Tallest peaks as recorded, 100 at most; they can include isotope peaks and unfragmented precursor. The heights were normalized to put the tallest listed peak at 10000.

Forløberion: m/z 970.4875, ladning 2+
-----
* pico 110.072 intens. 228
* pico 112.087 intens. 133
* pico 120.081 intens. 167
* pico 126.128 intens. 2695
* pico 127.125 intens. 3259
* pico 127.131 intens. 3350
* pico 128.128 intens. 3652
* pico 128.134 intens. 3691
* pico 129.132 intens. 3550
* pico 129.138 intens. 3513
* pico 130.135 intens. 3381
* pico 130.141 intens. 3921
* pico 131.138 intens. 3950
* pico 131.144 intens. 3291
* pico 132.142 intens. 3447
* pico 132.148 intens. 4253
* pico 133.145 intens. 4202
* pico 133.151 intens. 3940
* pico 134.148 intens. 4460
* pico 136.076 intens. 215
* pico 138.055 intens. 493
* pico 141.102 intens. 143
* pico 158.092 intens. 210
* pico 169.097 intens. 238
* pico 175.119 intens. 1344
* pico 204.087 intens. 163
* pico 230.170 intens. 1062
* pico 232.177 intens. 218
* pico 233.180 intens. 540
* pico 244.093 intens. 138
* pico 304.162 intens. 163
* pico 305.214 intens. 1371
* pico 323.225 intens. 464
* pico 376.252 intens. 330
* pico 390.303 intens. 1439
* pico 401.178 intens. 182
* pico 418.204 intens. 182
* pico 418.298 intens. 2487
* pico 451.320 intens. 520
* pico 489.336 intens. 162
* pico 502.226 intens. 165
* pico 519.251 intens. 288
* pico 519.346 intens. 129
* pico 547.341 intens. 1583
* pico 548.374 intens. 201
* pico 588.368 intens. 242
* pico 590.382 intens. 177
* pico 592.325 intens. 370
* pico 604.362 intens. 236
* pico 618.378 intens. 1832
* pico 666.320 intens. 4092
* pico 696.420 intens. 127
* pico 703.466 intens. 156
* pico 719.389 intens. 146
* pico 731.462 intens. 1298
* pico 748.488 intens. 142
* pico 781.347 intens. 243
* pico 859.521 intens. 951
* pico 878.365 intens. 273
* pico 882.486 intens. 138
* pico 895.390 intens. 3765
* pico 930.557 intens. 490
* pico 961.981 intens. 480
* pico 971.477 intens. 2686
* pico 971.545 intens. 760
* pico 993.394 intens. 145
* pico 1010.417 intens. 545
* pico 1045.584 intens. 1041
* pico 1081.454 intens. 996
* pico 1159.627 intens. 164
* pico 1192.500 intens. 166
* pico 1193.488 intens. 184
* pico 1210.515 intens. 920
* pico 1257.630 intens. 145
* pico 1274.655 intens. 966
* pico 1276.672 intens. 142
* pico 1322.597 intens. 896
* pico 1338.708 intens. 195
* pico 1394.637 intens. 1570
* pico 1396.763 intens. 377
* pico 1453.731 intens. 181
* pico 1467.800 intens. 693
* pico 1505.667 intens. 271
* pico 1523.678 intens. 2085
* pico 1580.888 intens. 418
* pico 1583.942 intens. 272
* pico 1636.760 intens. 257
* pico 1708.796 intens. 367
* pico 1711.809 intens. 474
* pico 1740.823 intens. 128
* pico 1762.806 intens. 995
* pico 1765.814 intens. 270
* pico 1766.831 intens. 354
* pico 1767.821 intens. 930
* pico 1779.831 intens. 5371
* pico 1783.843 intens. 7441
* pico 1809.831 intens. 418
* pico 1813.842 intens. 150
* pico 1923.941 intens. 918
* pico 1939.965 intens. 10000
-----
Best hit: (+304.21)-IEALQADNDFTNER
Probability: 99%
PTMs: a TMTpro tag on the N-terminus
Monoisotopic mass: 1938.9608 Da
Precursor error: -0.2 ppm
Organism: Python bivittatus
Measured neutral mass: 1938.960 Da
Residues whose order the peaks leave open: none
What each peak is: 1939.97: parent; 134.15: tag reporter; 132.15: tag reporter; 133.15: tag reporter; 666.32: y5; 131.14: tag reporter; 133.15: tag reporter; 130.14: tag reporter; 895.39: y7; 128.13: tag reporter; 128.13: tag reporter; 129.13: tag reporter; 129.14: tag reporter; 132.14: tag reporter; 130.14: tag reporter; 127.13: tag reporter; 131.14: tag reporter; 127.13: tag reporter; 126.13: tag reporter; 418.30: b1; 618.38: b3; 547.34: b2; 390.30: a1; 305.21: intact tag; 175.12: y1; 731.46: b4; 1045.58: b7; 1081.45: y9; 1274.66: b9; 859.52: b5; 1322.60: y11; 1010.42: y8; 930.56: b6; 961.98: parent-NH3^2; 519.25: y4; 878.37: y7-NH3; 781.35: y6; 158.09: y1-NH3; 401.18: y3-NH3; 418.20: y3; 590.38: a3; 120.08: F immonium; 502.23: y4-NH3; 1159.63: b8; 304.16: y2; 703.47: a4; 1257.63: b9-NH3; 993.39: y8-NH3; 112.09: R-NH3 immonium; 519.35: a2

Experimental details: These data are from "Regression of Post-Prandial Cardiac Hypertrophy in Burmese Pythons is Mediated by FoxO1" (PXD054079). The biological source of the sample is Python bivittatus. Sample conditions: material: heart ventricle tissue; mixed: pooled feeding timepoints (TMT multiplex). For digestion, trypsin was used. Recorded on Q Exactive HF-X. The peak lists were processed by MaxQuant, which moves fragments of known charge to their 1+ m/z.